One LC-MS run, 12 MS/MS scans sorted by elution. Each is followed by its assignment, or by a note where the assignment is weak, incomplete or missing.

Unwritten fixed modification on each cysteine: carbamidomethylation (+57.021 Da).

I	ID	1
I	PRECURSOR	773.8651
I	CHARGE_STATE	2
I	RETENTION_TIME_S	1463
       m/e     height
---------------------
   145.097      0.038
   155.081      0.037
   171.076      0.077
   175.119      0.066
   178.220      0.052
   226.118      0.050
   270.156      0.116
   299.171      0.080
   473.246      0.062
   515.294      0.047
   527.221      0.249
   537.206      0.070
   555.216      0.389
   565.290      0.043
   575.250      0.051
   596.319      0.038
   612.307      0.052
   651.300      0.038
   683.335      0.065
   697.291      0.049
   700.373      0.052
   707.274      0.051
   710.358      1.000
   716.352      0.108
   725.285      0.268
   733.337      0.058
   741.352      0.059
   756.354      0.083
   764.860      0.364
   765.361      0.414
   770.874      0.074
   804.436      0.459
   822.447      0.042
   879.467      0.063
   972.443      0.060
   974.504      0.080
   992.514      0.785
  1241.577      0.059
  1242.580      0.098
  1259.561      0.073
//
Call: DGTSGHP[+15.9949]GPIGPP[+15.9949]GP[+15.9949]R (0.55); DGTSGHP[+15.9949]GPIGP[+15.9949]P[+15.9949]GPR (0.10)
The peaks do not settle the modification site.
Explained peaks (first sequence):
| m/z | ion |
|---|---|
| 175.119 | y1 |
| 612.307 | y6 |
| 822.447 | y8 |
| 879.467 | y9 |
| 992.514 | y10 |
| 565.290 | y11++ |
| 716.352 | y15++ |
| 555.216 | b6 |
| 725.285 | b8 |
| 1259.561 | b14 |
| 270.156 | y2-H2O |
| 537.206 | b6-H2O |
| 707.274 | b8-H2O |
| 527.221 | a6 |
| 697.291 | a8 |
| 764.860 | precursor-H2O++ |
| 155.081 | GP internal |
| 171.076 | P[+15.9949]G internal |
| 765.361 | precursor-H2O++ M+1 |

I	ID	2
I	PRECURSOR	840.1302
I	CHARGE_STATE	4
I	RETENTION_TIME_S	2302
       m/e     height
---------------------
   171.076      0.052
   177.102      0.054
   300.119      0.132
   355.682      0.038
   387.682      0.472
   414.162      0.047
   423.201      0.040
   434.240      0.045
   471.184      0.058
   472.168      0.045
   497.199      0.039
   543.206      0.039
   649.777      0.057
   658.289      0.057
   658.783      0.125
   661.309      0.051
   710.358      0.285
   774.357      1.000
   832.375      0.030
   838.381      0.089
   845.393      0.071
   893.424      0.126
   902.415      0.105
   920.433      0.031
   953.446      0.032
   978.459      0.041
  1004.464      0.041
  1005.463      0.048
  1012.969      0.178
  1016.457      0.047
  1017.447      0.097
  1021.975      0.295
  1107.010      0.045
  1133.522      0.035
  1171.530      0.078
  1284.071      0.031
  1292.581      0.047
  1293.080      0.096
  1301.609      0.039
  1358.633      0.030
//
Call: GFSGLDGAKGDAGPAGP[+15.9949]KGEP[+15.9949]GSP[+15.9949]GENGAP[+15.9949]GQM[+15.9949]GPR (0.25); GFSGLDGAKGDAGPAGP[+15.9949]KGEP[+15.9949]GSP[+15.9949]GENGAP[+15.9949]GQMGP[+15.9949]R (0.10)
The peaks do not settle the modification site.
Explained peaks (first sequence):
| m/z | ion |
|---|---|
| 661.309 | y6 |
| 774.357 | y7 |
| 387.682 | y7++ |
| 845.393 | y8 |
| 423.201 | y8++ |
| 902.415 | y9 |
| 1016.457 | y10 |
| 658.289 | y13++ |
| 1005.463 | b11 |
| 1133.522 | b13 |
| 1301.609 | b15 |
| 1358.633 | b16 |
| 893.424 | b20++ |
| 978.459 | b22++ |
| 1021.975 | b23++ |
| 1107.010 | b25++ |
| 1171.530 | b26++ |
| 838.381 | b28+++ |
| 1292.581 | b29++ |
| 710.358 | y7-CH4SO |
| 355.682 | y7-CH4SO++ |
| 649.777 | y13-NH3++ |
| 1012.969 | b23-H2O++ |
| 1284.071 | b29-NH3++ |
| 177.102 | a2 |
| 171.076 | GP[+15.9949] internal |
| 300.119 | GEP[+15.9949] internal |
| 414.162 | P[+15.9949]GEN internal |
| 471.184 | P[+15.9949]GENG internal |
| 1293.080 | b29++ M+1 |

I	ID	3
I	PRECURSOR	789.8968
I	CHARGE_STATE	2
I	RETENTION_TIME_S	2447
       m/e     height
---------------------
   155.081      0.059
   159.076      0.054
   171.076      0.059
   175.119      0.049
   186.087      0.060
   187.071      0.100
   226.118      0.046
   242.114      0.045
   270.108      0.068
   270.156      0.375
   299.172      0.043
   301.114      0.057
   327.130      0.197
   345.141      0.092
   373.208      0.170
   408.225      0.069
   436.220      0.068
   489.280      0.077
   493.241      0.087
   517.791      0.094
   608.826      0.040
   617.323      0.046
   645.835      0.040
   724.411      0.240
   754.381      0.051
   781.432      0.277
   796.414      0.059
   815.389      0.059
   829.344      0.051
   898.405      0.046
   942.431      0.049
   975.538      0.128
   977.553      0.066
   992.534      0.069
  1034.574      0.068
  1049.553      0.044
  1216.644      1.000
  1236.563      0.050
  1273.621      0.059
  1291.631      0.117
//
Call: GETGP[+15.9949]SGPVGPAGAVGPR (0.40)
Explained peaks:
| m/z | ion |
|---|---|
| 175.119 | y1 |
| 724.411 | y8 |
| 781.432 | y9 |
| 977.553 | y11 |
| 489.280 | y11++ |
| 1034.574 | y12 |
| 517.791 | y12++ |
| 187.071 | b2 |
| 345.141 | b4 |
| 1216.644 | y14-H2O |
| 608.826 | y14-H2O++ |
| 270.108 | b3-H2O |
| 327.130 | b4-H2O |
| 159.076 | a2 |
| 155.081 | GP internal |
| 171.076 | GP[+15.9949] internal |
| 226.118 | GPA internal |
| 242.114 | SGP internal |
| 299.172 | AGAV internal |

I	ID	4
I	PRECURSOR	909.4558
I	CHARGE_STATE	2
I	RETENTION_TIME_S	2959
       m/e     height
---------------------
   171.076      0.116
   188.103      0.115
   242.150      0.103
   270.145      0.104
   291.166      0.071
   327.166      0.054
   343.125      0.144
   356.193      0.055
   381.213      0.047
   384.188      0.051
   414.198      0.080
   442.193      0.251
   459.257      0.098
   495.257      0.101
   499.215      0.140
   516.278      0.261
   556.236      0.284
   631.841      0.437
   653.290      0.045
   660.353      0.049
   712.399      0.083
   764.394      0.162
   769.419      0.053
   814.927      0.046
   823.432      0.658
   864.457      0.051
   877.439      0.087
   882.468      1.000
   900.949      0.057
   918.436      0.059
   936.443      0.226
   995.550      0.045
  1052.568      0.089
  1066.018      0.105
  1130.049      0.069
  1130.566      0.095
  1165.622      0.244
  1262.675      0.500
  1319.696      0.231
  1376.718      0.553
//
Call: GDP[+15.9949]GVGGPP[+15.9949]GLP[+15.9949]GPVGP[+15.9949]AGAK (0.75)
Explained peaks:
| m/z | ion |
|---|---|
| 459.257 | y5 |
| 516.278 | y6 |
| 712.399 | y8 |
| 769.419 | y9 |
| 882.468 | y10 |
| 995.550 | y11 |
| 1052.568 | y12 |
| 1165.622 | y13 |
| 1262.675 | y14 |
| 631.841 | y14++ |
| 1319.696 | y15 |
| 660.353 | y15++ |
| 1376.718 | y16 |
| 823.432 | y19++ |
| 343.125 | b4 |
| 442.193 | b5 |
| 499.215 | b6 |
| 556.236 | b7 |
| 653.290 | b8 |
| 936.443 | b11 |
| 918.436 | b11-H2O |
| 414.198 | a5 |
| 900.949 | precursor-NH3++ |
| 171.076 | P[+15.9949]G internal |
| 270.145 | P[+15.9949]GV internal |
| 327.166 | P[+15.9949]GVG internal |
| 381.213 | PP[+15.9949]GL internal |
| 384.188 | P[+15.9949]GVGG internal |
| 495.257 | PVGP[+15.9949]AG internal |

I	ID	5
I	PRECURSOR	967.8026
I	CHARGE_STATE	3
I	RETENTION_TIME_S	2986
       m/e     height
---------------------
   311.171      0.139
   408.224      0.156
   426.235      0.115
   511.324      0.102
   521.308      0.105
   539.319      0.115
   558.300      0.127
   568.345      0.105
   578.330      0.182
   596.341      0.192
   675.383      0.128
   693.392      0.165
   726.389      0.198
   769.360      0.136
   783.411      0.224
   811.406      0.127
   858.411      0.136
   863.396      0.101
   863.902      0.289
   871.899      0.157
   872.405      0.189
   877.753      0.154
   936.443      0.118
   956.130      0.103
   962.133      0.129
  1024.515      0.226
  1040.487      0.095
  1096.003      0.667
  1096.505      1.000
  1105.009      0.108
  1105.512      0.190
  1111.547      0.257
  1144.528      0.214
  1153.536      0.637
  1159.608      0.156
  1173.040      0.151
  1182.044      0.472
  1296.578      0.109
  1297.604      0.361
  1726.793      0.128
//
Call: unassigned

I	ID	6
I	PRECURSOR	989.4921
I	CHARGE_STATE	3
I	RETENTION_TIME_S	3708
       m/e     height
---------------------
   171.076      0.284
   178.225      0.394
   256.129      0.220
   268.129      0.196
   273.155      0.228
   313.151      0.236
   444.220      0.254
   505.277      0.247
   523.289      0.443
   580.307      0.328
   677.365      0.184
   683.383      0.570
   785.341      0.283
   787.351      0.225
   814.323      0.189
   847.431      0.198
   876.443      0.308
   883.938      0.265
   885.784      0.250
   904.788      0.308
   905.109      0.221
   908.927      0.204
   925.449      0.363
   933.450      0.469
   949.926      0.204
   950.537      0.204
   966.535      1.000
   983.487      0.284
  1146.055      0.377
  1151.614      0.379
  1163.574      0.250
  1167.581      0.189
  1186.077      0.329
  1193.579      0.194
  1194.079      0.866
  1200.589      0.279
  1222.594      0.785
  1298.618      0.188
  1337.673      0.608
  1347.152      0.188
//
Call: no peptide assigned

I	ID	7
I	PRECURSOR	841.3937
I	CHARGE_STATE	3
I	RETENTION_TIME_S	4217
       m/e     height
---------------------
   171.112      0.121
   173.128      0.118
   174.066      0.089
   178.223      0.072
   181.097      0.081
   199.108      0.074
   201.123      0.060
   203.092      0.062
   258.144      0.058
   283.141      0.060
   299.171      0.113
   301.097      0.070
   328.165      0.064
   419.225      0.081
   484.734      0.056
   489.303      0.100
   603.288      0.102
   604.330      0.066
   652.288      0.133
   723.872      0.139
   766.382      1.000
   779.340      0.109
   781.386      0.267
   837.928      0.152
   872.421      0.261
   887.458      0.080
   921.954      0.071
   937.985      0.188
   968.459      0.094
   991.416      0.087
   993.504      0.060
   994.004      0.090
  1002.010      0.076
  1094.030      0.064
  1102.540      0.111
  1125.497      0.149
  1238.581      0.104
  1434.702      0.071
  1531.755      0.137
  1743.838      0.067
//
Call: PTFSSCVPDPPVISEEKGPCYR (0.90)
Mass error: -1.0 ppm; Specificity: one end was not made by the enzyme
Explained peaks:
| m/z | ion |
|---|---|
| 652.288 | y5 |
| 1125.497 | y9 |
| 1238.581 | y10 |
| 1434.702 | y12 |
| 1531.755 | y13 |
| 766.382 | y13++ |
| 1743.838 | y15 |
| 872.421 | y15++ |
| 921.954 | y16++ |
| 199.108 | b2 |
| 779.340 | b7 |
| 991.416 | b9 |
| 181.097 | b2-H2O |
| 328.165 | b3-H2O |
| 171.112 | a2 |
| 173.128 | IS-CO internal |
| 201.123 | IS internal |
| 258.144 | EK internal |

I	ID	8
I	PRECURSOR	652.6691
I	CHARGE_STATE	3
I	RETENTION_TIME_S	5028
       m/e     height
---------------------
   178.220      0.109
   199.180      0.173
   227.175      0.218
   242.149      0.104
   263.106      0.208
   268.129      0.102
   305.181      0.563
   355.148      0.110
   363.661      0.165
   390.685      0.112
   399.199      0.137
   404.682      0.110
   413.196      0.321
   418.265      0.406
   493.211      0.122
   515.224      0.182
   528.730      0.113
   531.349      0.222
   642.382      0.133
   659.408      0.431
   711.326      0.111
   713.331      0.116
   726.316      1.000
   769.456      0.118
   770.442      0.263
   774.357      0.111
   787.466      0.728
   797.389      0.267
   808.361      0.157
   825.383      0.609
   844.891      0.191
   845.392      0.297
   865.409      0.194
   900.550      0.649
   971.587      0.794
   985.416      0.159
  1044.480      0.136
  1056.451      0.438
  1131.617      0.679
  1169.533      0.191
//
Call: GRDQ[+0.9840]GPNVCALQQILGTK (0.90); GRDQGPN[+0.9840]VCALQQILGTK (0.05)
The peaks do not settle the modification site.
Mass error: -2.0 ppm
Explained peaks (first sequence):
| m/z | ion |
|---|---|
| 305.181 | y3 |
| 418.265 | y4 |
| 531.349 | y5 |
| 659.408 | y6 |
| 787.466 | y7 |
| 900.550 | y8 |
| 971.587 | y9 |
| 1131.617 | y10 |
| 515.224 | b5 |
| 726.316 | b7 |
| 363.661 | b7++ |
| 825.383 | b8 |
| 413.196 | b8++ |
| 985.416 | b9 |
| 493.211 | b9++ |
| 1056.451 | b10 |
| 528.730 | b10++ |
| 1169.533 | b11 |
| 713.331 | b13++ |
| 642.382 | y6-NH3 |
| 769.456 | y7-H2O |
| 770.442 | y7-NH3 |
| 355.148 | b7-NH3++ |
| 808.361 | b8-NH3 |
| 404.682 | b8-NH3++ |
| 797.389 | a8 |
| 199.180 | IL-CO internal |
| 227.175 | IL internal |
| 242.149 | LQ internal |

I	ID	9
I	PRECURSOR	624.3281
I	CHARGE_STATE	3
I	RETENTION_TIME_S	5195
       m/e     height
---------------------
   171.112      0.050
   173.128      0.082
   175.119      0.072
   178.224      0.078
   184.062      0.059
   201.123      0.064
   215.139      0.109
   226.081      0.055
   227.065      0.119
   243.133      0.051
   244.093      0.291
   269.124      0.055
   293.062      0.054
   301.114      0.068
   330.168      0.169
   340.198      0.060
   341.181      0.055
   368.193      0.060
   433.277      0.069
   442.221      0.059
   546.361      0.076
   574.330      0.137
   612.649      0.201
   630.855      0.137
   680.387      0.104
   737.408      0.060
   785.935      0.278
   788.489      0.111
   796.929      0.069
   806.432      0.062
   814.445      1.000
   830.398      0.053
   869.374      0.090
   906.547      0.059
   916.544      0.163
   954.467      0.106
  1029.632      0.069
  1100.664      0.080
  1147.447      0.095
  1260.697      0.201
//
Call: DQGPNVCALQQ[+0.9840]ILGTKK (0.90); DQGPNVCALQ[+0.9840]QILGTKK (0.05)
The peaks do not settle the modification site.
Mass error: +0.3 ppm
Explained peaks (first sequence):
| m/z | ion |
|---|---|
| 433.277 | y4 |
| 546.361 | y5 |
| 788.489 | y7 |
| 916.544 | y8 |
| 1029.632 | y9 |
| 1100.664 | y10 |
| 1260.697 | y11 |
| 630.855 | y11++ |
| 680.387 | y12++ |
| 737.408 | y13++ |
| 785.935 | y14++ |
| 814.445 | y15++ |
| 244.093 | b2 |
| 301.114 | b3 |
| 226.081 | b2-H2O |
| 227.065 | b2-NH3 |
| 171.112 | LG internal |
| 215.139 | Q[+0.9840]I-CO internal |
| 243.133 | Q[+0.9840]I internal |
| 269.124 | GPN internal |
| 368.193 | GPNV internal |

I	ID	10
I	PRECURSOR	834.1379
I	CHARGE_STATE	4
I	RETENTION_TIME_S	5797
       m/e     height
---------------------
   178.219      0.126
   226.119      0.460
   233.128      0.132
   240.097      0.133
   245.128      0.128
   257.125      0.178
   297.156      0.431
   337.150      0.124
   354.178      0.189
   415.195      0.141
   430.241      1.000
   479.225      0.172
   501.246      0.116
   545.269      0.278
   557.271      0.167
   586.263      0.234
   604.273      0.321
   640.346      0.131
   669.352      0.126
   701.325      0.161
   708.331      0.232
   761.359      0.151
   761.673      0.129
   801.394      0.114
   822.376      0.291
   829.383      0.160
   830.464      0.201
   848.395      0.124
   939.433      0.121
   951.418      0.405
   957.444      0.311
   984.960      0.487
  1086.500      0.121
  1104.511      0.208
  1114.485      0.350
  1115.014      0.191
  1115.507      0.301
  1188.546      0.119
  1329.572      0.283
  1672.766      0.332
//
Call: QQPSYPQQFPYPQAPFVSQYENYDPASR selected as M+1 (0.99)
Explained peaks:
| m/z | ion |
|---|---|
| 430.241 | y4 |
| 545.269 | y5 |
| 708.331 | y6 |
| 822.376 | y7 |
| 951.418 | y8 |
| 1114.485 | y9 |
| 1329.572 | y11 |
| 1672.766 | y14 |
| 984.960 | y17++ |
| 1115.014 | y19++ |
| 1188.546 | y20++ |
| 257.125 | b2 |
| 354.178 | b3 |
| 604.273 | b5 |
| 701.325 | b6 |
| 829.383 | b7 |
| 957.444 | b8 |
| 1104.511 | b9 |
| 245.128 | y2-NH3 |
| 240.097 | b2-NH3 |
| 337.150 | b3-NH3 |
| 586.263 | b5-H2O |
| 939.433 | b8-H2O |
| 1086.500 | b9-H2O |
| 801.394 | a7 |
| 226.119 | QP internal |
| 297.156 | PQA internal |
| 501.246 | PQQF internal |
| 557.271 | PYPQA internal |
| 640.346 | PQAPFV internal |
| 761.359 | PQQFPY internal |
| 1115.507 | y19++ M+1 |

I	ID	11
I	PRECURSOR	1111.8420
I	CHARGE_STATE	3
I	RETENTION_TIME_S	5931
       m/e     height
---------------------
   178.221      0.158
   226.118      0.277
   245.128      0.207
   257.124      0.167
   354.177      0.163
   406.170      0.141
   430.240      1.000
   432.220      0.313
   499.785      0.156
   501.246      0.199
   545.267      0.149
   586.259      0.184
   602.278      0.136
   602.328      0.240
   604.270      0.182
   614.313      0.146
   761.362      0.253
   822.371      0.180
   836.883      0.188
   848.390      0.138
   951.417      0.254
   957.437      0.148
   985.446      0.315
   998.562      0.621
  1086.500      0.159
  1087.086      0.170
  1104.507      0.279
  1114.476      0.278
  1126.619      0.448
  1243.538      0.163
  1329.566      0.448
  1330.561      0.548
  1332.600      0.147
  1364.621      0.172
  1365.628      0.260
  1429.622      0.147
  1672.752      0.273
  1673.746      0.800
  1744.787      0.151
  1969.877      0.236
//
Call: QQPSYPQQFPYPQAPFVSQ[+0.9840]YENYDPASR (0.95)
Mass error: -0.3 ppm
Explained peaks:
| m/z | ion |
|---|---|
| 430.240 | y4 |
| 545.267 | y5 |
| 822.371 | y7 |
| 951.417 | y8 |
| 1114.476 | y9 |
| 1243.538 | y10 |
| 1330.561 | y11 |
| 1429.622 | y12 |
| 1673.746 | y14 |
| 1744.787 | y15 |
| 1969.877 | y17 |
| 985.446 | y17++ |
| 1365.628 | y23++ |
| 257.124 | b2 |
| 354.177 | b3 |
| 604.270 | b5 |
| 957.437 | b8 |
| 1104.507 | b9 |
| 1364.621 | b11 |
| 245.128 | y2-NH3 |
| 586.259 | b5-H2O |
| 1086.500 | b9-H2O |
| 226.118 | QP internal |
| 501.246 | PQQF internal |
| 761.362 | PQQFPY internal |

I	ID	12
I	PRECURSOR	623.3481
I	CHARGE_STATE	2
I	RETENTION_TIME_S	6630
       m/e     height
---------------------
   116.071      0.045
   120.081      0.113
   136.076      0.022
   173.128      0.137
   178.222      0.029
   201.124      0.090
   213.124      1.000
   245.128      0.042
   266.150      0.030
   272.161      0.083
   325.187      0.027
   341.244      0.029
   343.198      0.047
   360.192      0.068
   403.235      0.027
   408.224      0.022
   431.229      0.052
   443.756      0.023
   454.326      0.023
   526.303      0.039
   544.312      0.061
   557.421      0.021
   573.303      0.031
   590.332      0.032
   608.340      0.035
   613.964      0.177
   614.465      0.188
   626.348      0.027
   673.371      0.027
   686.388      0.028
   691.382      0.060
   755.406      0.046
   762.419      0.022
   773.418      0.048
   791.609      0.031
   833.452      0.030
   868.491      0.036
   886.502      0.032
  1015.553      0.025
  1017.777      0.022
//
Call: TVAAPSVFIFPP (0.99)
Mass error: +0.9 ppm; Specificity: one end was not made by the enzyme
Explained peaks:
| m/z | ion |
|---|---|
| 116.071 | y1 |
| 213.124 | y2 |
| 360.192 | y3 |
| 201.124 | b2 |
| 272.161 | b3 |
| 343.198 | b4 |
| 626.348 | b7 |
| 773.418 | b8 |
| 886.502 | b9 |
| 325.187 | b4-H2O |
| 608.340 | b7-H2O |
| 755.406 | b8-H2O |
| 868.491 | b9-H2O |
| 1015.553 | b10-H2O |
| 173.128 | a2 |
| 245.128 | FP internal |
| 431.229 | PSVF internal |
| 544.312 | PSVFI internal |
| 691.382 | PSVFIF internal |
| 120.081 | immonium F |

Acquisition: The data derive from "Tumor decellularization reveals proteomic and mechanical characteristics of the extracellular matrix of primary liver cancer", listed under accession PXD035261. Derived from Homo sapiens. Protein digestion was performed with trypsin. These are HCD spectra acquired on Orbitrap Fusion Lumos.